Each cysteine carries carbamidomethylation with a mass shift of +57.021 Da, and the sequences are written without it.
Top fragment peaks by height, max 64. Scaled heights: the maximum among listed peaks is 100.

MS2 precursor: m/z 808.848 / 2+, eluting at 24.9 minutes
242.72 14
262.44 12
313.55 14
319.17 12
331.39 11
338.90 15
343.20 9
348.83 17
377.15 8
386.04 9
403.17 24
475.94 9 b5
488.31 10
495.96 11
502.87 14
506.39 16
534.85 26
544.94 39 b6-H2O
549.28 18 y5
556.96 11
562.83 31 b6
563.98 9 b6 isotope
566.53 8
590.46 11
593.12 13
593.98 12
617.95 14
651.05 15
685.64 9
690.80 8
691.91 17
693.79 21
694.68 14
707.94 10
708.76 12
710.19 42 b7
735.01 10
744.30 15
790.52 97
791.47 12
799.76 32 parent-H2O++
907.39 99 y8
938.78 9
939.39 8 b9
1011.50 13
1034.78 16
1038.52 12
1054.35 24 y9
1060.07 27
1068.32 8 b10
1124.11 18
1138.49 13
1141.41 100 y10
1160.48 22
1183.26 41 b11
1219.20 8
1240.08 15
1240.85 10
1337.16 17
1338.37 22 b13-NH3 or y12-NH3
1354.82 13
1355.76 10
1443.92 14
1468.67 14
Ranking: {"FGGDVSFTQEDGDSR": "99%"}
Calculated mass: 1615.6750 Da | Matched intensity: 39% | Bonds covered: 6 of 14 | From protein: Alpha-1,4 glucan phosphorylase (C8U37_105122, A0A2T5IN29) | Organism: Trichococcus patagoniensis | Neutral mass: 1615.681 Da

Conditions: The material is from Trichococcus patagoniensis. Sample conditions: strain: DSM 18806T; material: cells; treatment: growth at 30 °C; extract: French press lysate, in-gel tryptic digest; fraction: gel slice a. The digestion used trypsin. The instrument was LTQ Orbitrap, and the fragmentation method was CID. Expect fragment mass errors of up to 0.5 m/z.